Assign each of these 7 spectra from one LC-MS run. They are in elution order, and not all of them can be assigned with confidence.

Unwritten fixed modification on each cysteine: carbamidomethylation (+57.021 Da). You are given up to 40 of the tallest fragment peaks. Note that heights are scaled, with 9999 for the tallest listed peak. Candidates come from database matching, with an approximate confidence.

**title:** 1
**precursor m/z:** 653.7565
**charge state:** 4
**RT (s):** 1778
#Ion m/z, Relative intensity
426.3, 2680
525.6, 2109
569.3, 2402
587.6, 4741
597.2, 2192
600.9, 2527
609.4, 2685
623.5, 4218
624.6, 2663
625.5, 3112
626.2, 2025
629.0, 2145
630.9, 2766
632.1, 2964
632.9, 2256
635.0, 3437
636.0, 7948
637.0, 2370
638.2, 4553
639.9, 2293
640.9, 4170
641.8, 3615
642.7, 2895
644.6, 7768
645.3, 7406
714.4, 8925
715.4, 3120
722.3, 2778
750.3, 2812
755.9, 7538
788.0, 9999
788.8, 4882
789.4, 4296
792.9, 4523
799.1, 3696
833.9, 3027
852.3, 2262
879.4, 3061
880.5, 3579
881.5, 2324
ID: CSVTCEDGQFFNGHDCQPCHR picked at isotope +1 (0.90)
Taxon: Mus musculus
Annotation:
- y12(2+), 788.0
- y11(2+), 714.4
- y18(3+), 755.9
- y10(2+), 640.9
- y14(2+), 880.5
- y17(3+), 722.3
- y4, 569.3
- b7, 852.3

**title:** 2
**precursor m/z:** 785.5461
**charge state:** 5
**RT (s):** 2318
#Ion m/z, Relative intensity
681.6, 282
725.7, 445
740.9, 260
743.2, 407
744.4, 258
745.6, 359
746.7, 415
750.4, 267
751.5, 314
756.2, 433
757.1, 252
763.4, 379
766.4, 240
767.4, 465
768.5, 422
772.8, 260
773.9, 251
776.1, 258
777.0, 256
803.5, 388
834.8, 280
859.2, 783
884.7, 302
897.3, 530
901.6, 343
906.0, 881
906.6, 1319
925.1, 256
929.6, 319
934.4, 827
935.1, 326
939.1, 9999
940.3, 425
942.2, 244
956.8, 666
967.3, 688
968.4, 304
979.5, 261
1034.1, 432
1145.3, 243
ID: no confident match

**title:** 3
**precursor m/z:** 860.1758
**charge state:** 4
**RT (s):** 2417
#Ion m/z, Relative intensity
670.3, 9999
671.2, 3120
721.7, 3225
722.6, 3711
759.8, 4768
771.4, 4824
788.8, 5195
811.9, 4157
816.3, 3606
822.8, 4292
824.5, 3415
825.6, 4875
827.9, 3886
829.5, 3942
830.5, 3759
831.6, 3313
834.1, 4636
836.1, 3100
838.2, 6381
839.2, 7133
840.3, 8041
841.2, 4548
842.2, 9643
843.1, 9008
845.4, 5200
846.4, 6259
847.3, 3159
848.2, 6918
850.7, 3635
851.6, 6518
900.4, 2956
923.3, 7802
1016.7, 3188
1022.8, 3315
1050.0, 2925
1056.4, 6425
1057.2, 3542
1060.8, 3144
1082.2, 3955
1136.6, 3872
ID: LKVSWENPSPEKPSAPESAQLSSSETPEATPR picked at isotope +1 (0.45); or LKVSWENPSPEKPSAPESAQ[Deamidated]LSSSETPEATPR (0.05); or LKVSWEN[Deamidated]PSPEKPSAPESAQLSSSETPEATPR (0.05)
Annotation (best match):
- y6, 670.3
- y16(2+), 845.4
- y7, 771.4
- b20(2+), 1082.2
- y6 iso1, 671.2
- y8, 900.4
- b30-18(3+), 1050.0

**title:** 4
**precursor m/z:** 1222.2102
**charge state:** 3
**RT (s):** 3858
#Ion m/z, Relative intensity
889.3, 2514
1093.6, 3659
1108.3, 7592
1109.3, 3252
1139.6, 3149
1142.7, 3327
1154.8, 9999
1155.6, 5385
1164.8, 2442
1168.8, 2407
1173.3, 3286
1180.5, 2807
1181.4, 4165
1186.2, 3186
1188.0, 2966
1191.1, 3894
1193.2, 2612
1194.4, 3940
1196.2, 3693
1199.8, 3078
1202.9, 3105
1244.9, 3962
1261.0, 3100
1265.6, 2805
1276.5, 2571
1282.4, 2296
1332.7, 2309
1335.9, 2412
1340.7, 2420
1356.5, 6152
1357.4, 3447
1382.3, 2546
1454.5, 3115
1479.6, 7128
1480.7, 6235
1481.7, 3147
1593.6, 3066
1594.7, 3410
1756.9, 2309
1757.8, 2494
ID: FQDEATCKDTCPPLMLYNPTTYQMDVNPEGK picked at isotope +1 (0.80)
Annotation:
- y20(2+), 1154.8
- y13, 1479.6
- y13 iso1, 1480.7
- b11, 1356.5
- b10, 1196.2
- b11 iso1, 1357.4
- y14 iso1, 1594.7
- y14, 1593.6
- y10, 1180.5
- y22-17(2+) or y22-18(2+), 1276.5
- y12, 1382.3
- y8, 889.3
- y15 iso1, 1757.8
- y15, 1756.9

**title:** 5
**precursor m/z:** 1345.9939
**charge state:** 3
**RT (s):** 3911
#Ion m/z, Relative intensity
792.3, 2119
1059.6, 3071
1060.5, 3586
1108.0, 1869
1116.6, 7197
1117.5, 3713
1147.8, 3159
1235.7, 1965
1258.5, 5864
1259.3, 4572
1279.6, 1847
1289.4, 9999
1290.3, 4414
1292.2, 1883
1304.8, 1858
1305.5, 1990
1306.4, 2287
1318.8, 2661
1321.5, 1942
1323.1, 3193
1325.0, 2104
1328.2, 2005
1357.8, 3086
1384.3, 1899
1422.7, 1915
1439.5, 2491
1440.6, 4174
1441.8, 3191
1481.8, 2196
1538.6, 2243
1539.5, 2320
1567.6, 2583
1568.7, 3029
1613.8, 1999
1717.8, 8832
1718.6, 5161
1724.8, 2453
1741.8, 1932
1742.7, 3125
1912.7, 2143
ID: YGGQPVPNFPSKLQ[Deamidated]VEPAVDTSGVQCYGPGIEGQGVFR (0.25); or YGGQPVPN[Deamidated]FPSKLQVEPAVDTSGVQCYGPGIEGQGVFR (0.25); or YGGQPVPNFPSKLQVEPAVDTSGVQ[Deamidated]CYGPGIEGQGVFR (0.20); or YGGQPVPNFPSKLQVEPAVDTSGVQCYGPGIEGQGVFR picked at isotope +1 (0.10)
Annotation (best match):
- y32(2+), 1717.8
- y11, 1116.6
- y11 iso1, 1117.5
- y22(2+), 1147.8
- b16, 1742.7
- y10, 1059.6
- y14 iso1, 1568.7
- y14, 1567.6
- y13, 1439.5
- b16-18, 1724.8
- y29(2+), 1538.6
- y7, 792.3
- b15, 1613.8
- y13-17, 1422.7
- y12, 1279.6

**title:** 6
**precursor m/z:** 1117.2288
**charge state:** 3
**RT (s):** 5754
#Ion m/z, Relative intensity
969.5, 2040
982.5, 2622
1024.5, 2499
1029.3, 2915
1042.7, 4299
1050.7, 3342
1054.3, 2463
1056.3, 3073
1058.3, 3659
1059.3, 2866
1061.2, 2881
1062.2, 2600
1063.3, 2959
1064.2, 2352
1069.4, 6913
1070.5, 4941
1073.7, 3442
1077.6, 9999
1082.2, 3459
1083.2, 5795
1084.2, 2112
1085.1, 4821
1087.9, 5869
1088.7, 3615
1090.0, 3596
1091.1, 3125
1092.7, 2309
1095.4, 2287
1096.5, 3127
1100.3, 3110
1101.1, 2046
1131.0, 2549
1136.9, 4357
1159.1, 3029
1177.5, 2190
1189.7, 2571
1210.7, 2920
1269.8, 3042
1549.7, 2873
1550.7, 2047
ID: SSQPEALVSLTNNAVAFAPLQ[Deamidated]TLTDEEIMMK (0.20); or SSQPEALVSLTNNAVAFAPLQTLTDEEIMMK picked at isotope +1 (0.05)
The 1 Da shift has two readings: isotope or deamidation.
Annotation (best match):
- y23(2+), 1269.8
- y10, 1210.7
- y13, 1549.7
- b23(2+), 1177.5
- y13 iso1, 1550.7
- y17(2+), 969.5

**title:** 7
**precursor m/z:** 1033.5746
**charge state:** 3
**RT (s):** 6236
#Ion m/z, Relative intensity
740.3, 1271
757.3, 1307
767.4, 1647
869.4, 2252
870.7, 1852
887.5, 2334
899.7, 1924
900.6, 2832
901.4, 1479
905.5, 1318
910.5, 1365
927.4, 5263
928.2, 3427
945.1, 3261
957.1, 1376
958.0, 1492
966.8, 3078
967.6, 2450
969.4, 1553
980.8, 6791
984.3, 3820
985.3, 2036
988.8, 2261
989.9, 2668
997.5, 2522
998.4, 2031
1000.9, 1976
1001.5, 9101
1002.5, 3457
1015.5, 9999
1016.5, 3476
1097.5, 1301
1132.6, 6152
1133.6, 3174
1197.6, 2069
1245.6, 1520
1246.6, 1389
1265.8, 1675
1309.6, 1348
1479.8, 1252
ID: NCGLIAGAVIGAVLAVFGGILMPVGDMLIEK (0.90)
Taxon: Mus musculus
Annotation:
- y9, 1001.5
- y10, 1132.6
- b20(2+), 927.4
- b21(2+), 984.3
- y9 iso1, 1002.5
- y10 iso1, 1133.6
- y8-17, 887.5
- b10, 969.4
- y11, 1245.6
- y11 iso1, 1246.6
- b14, 1309.6
- b8, 757.3
- b12, 1097.5
- b8-17 or b16(2+), 740.3
- b16, 1479.8

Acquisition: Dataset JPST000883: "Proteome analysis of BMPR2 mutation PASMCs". Sampled organism(s): Mus musculus. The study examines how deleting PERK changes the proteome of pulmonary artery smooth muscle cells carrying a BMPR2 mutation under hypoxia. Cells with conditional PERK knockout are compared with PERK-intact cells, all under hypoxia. Sample details: material: pulmonary artery smooth muscle cells; genotype: BMPR2 mutant, PERK conditional knockout; treatment: hypoxia. The protease here was trypsin. Data were collected on Orbitrap Fusion ETD. Fragments were measured at unit resolution, so match them within 0.5 m/z.